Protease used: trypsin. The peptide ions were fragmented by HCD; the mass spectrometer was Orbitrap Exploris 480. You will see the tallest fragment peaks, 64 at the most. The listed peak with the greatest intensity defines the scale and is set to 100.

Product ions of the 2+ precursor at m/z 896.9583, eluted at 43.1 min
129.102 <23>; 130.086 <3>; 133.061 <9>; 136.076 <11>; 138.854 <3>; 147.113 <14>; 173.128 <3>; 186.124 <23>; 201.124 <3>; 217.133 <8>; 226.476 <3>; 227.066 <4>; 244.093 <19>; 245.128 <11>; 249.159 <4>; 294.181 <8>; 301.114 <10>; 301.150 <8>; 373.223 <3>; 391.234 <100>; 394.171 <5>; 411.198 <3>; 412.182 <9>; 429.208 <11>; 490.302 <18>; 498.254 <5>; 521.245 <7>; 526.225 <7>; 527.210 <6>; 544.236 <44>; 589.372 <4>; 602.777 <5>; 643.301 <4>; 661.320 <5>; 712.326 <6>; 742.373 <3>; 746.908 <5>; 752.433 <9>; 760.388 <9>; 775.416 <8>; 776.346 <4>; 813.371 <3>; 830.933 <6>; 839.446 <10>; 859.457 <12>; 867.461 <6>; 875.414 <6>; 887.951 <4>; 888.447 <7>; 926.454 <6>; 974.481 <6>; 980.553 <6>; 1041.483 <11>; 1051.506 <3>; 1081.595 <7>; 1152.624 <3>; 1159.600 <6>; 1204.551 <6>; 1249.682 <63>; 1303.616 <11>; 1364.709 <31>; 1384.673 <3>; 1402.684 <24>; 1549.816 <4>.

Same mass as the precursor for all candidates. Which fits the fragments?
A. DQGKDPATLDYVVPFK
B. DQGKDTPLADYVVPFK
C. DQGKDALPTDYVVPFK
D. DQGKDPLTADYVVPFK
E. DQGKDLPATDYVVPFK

Candidate A, DQGKDPATLDYVVPFK.

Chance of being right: 99%
Ion assignments: 129.102 is y1-H2O, 130.086 is y1-NH3, 136.076 is Imm-Y, 147.113 is y1, 186.124 is internal GK, 217.133 is internal PF-CO, 227.066 is b2-NH3, 244.093 is b2, 245.128 is internal PF, 294.181 is y2, 301.114 is b3, 301.150 is internal GKD, 373.223 is y3-H2O, 391.234 is y3, 411.198 is b4-H2O, 412.182 is b4-NH3, 429.208 is b4, 490.302 is y4, 498.254 is internal PATLD, 521.245 is b10++, 526.225 is b5-H2O, 527.210 is b5-NH3, 544.236 is b5, 589.372 is y5, 602.777 is b11++, 643.301 is b12-H2O++, 661.320 is internal PATLDY, 712.326 is b7, 746.908 is y13++, 752.433 is y6, 775.416 is y14++, 813.371 is b8, 830.933 is y15-NH3++, 839.446 is y15++, 867.461 is y7, 887.951 is parent-H2O++, 888.447 is parent-NH3++, 926.454 is b9, 980.553 is y8, 1041.483 is b10, 1081.595 is y9, 1152.624 is y10, 1204.551 is b11, 1249.682 is y11, 1303.616 is b12, 1364.709 is y12, 1384.673 is b13-H2O, 1402.684 is b13, 1549.816 is y14